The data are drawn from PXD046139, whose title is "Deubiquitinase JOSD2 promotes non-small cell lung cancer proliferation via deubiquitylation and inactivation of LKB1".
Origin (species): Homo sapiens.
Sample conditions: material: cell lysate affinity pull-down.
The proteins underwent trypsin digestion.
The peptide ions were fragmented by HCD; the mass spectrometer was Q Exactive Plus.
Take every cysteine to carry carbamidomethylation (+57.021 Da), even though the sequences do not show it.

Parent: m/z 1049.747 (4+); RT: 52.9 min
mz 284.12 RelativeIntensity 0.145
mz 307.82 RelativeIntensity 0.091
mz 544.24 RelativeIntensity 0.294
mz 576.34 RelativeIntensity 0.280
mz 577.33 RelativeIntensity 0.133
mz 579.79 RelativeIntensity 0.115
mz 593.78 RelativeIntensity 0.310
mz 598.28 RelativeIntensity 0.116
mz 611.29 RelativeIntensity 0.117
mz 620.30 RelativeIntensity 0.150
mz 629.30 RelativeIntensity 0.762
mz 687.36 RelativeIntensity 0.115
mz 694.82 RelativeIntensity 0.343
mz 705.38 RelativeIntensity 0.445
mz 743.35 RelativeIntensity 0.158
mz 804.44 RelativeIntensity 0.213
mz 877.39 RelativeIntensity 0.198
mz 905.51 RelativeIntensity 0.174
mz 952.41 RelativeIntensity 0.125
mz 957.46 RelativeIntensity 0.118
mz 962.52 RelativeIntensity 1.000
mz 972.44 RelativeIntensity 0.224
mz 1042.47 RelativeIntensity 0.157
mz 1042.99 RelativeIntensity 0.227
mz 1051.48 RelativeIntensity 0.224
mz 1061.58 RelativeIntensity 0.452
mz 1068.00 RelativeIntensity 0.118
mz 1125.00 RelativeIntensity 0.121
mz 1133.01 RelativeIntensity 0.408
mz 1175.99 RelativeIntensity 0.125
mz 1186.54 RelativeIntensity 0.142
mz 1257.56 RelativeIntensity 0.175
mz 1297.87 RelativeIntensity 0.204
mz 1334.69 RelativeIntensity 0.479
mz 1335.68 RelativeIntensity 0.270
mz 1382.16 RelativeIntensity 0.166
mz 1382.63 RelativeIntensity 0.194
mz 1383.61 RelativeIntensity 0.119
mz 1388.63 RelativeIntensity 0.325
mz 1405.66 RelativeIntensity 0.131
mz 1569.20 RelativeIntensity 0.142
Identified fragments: y6 at 576.34 | y7 at 705.38 | y8 at 804.44 | y9 at 905.51 | y10 at 962.52 | y11 at 1061.58 | y14 at 1334.69 | b5 at 611.29 | b9^2 at 544.24 | b10 at 1186.54 | b10^2 at 593.78 | b11^2 at 629.30 | b12 at 1388.63 | b12^2 at 694.82 | b13^2 at 743.35 | b17^2 at 972.44 | b19^2 at 1051.48 | b20^2 at 1133.01 | y7-18 at 687.36 | b11-18^2 at 620.30 | b19-18^2 at 1042.47 | internal PEG at 284.12 | internal PEGSQV at 598.28
Best candidate: KSNH[Oxidation]QEFEAVAMPESLESAYPEGSQVGSEVGTVEGSTALK
Estimated probability: 90%
Alternative assignments: none
Modified residues: oxidation on H4
Formula: C178H279N47O68S
Explained intensity: 72%
Protein's organism: Homo sapiens